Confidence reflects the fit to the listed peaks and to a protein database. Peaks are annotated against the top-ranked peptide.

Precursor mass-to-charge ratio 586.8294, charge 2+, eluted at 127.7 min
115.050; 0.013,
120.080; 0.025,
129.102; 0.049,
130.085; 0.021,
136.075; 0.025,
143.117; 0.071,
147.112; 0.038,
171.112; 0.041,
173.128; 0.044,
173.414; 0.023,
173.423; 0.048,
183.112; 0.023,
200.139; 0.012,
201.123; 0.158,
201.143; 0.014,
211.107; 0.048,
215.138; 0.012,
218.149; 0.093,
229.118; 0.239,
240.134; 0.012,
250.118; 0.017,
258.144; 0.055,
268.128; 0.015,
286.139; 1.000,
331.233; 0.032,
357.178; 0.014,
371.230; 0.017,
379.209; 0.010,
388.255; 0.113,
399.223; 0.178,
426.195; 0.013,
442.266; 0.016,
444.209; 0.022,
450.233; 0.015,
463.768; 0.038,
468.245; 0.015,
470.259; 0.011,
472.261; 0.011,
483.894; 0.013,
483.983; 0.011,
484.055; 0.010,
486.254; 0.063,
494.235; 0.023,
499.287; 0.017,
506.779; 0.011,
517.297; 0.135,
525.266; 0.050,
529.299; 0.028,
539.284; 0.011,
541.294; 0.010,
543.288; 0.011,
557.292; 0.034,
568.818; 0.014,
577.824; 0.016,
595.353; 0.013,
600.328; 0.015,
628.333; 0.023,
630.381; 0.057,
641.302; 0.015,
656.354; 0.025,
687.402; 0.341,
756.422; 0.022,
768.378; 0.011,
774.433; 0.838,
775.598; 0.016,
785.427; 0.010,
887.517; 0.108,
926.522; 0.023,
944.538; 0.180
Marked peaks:
| m/z | ion |
|---|---|
| 129.102 | y1-H2O |
| 130.085 | y1-NH3 |
| 143.117 | int IG-CO |
| 147.112 | y1 |
| 171.112 | int IG |
| 200.139 | y2-H2O |
| 201.123 | a2 |
| 211.107 | b2-H2O |
| 218.149 | y2 |
| 229.118 | b2 |
| 258.144 | a3 |
| 268.128 | b3-H2O |
| 286.139 | b3 |
| 331.233 | y3 |
| 357.178 | int GIEG |
| 371.230 | y4-NH3 |
| 379.209 | y8-NH3 2+ |
| 388.255 | y4 |
| 399.223 | b4 |
| 463.768 | y10-H2O 2+ |
| 468.245 | b5-H2O |
| 486.254 | b5 |
| 499.287 | y5-H2O |
| 517.297 | y5 |
| 525.266 | b6-H2O |
| 577.824 | parent-H2O 2+ |
| 630.381 | y6 |
| 656.354 | b7 |
| 687.402 | y7 |
| 756.422 | y8-H2O |
| 774.433 | y8 |
| 887.517 | y9 |
| 926.522 | y10-H2O |
| 944.538 | y10 |
Likeliest peptide: [+27.9949]-SIGLSGIEGLAK - 0.65; S[+27.9949]IGLSGIEGLAK - 0.20
Precursor neutral mass: 1171.644 Da

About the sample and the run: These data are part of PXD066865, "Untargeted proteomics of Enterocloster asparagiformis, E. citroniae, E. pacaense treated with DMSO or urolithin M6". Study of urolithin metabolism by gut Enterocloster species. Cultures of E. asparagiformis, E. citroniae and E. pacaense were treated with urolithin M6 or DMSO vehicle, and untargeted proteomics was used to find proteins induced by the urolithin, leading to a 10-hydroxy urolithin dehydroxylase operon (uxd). Sample conditions: material: cell lysate; treatment: vehicle (DMSO); time: 4 h. Proteolysis was carried out with trypsin. MS instrument: Orbitrap Fusion.